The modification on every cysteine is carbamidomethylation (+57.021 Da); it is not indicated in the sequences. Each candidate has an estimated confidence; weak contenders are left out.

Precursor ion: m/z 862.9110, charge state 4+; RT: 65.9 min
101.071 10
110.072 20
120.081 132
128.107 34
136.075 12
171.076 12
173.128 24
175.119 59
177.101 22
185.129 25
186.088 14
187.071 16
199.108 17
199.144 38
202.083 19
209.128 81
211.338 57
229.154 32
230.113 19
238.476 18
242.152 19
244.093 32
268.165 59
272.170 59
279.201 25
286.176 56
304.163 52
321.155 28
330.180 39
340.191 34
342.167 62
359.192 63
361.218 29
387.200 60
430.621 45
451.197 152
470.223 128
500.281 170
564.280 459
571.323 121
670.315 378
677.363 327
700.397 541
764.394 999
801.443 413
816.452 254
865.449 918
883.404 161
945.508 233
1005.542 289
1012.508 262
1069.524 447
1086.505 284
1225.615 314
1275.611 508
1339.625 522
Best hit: [+42.0106]-LADQCTGLQGFLVFHSFGGGTGSGFTSLLM[+15.9949]ER
Assignment confidence: very low
What each peak is:
- imm Q, 101.071
- imm H, 110.072
- imm F, 120.081
- a1, 128.107
- y1, 175.119
- int QG, 186.088
- int AD, 187.071
- a2, 199.144
- int GSG, 202.083
- b2-18, 209.128
- int LQ, 242.152
- int DQ, 244.093
- y2, 304.163
- y5-18(2+), 330.180
- b3, 342.167
- y3-64, 387.200
- y3, 451.197
- b4, 470.223
- y4-64, 500.281
- y4, 564.280
- y5, 677.363
- y6-64, 700.397
- y6, 764.394
- y7-64, 801.443
- y7, 865.449
- b8-18, 883.404
- y9-64, 1005.542
- y8, 1012.508
- y9, 1069.524
- b10, 1086.505

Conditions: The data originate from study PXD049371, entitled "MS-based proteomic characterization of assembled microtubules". This sample is of Bos taurus origin. The sample was digested using trypsin. Tandem mass spectra were obtained on Q Exactive HF.